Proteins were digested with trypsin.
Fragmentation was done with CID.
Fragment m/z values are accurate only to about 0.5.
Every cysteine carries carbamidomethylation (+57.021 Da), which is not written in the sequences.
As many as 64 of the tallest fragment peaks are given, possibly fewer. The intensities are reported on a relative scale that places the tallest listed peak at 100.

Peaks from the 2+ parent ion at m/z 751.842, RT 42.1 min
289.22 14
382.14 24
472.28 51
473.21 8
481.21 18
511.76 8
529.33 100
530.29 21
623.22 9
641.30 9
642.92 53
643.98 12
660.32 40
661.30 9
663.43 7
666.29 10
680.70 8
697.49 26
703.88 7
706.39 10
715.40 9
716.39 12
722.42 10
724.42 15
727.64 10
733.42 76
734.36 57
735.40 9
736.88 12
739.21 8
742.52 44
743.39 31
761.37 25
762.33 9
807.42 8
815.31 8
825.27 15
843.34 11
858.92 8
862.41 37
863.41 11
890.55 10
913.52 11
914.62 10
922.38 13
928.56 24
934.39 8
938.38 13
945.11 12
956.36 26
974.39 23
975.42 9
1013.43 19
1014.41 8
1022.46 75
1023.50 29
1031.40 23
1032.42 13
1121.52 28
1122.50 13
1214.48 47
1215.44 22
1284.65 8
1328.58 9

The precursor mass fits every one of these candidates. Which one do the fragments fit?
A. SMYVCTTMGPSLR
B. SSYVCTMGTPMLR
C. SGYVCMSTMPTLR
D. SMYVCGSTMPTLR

Option: A; peptide: SMYVCTTMGPSLR. Matches (b and y ions) = 19 for A, 2 for B, 2 for C and 11 for D.

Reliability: confident
Peak assignments: 472.28: y4; 529.33: y5; 660.32: y6; 761.37: y7; 862.41: y8; 1022.46: y9; 511.76: y9²⁺; 1121.52: y10; 1284.65: y11; 642.92: y11²⁺; 382.14: b3; 481.21: b4; 641.30: b5; 843.34: b7; 974.39: b8; 1031.40: b9; 1328.58: b12; 623.22: b5-H2O; 825.27: b7-H2O; 956.36: b8-H2O; 1013.43: b9-H2O; 815.31: a7; 742.52: p-H2O²⁺; 473.21: y4 isotope; 530.29: y5 isotope; 661.30: y6 isotope; 762.33: y7 isotope; 863.41: y8 isotope; 975.42: b8 isotope; 1023.50: y9 isotope; 1032.42: b9 isotope; 1122.50: y10 isotope